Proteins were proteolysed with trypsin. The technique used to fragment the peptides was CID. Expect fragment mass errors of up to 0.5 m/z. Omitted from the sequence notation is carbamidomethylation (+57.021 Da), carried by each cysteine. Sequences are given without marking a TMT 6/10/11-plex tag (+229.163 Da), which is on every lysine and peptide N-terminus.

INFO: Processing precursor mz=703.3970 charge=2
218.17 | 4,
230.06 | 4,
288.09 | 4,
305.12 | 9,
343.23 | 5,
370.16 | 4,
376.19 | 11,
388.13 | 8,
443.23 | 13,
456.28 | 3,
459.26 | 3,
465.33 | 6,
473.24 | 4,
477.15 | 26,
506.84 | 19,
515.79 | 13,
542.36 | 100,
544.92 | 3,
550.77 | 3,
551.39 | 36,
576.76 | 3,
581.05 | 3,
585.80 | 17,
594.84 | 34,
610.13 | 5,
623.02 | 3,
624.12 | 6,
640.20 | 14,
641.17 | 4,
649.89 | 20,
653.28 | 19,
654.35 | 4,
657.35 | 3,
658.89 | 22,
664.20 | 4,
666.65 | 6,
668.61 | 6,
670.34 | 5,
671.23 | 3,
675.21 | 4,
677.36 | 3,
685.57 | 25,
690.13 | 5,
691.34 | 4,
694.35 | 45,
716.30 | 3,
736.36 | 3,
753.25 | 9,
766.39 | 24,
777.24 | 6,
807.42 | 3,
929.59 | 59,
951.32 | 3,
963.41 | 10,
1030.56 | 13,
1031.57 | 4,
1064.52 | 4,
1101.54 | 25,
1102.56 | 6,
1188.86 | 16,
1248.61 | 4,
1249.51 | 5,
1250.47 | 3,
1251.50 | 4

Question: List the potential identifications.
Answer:
- NVPILYTASQA (confidence 99%)

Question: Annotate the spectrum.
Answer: 218.17 y2, 305.12 y3, 376.19 y4, 477.15 y5, 640.20 y6, 753.25 y7, 963.41 y9, 443.23 b2, 653.28 b4, 766.39 b5, 929.59 b6, 1030.56 b7, 1101.54 b8, 288.09 y3-NH3, 736.36 y7-NH3, 694.35 precursor-H2O^2, 641.17 y6 iso1, 654.35 b4 iso1, 1031.57 b7 iso1, 1102.56 b8 iso1

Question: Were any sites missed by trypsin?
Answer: None were missed.

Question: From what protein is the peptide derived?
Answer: Catenin alpha-1 (CTNNA1, P35221), residues 217 to 227.

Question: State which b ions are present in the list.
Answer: b2, b4, b5, b6, b7 and b8.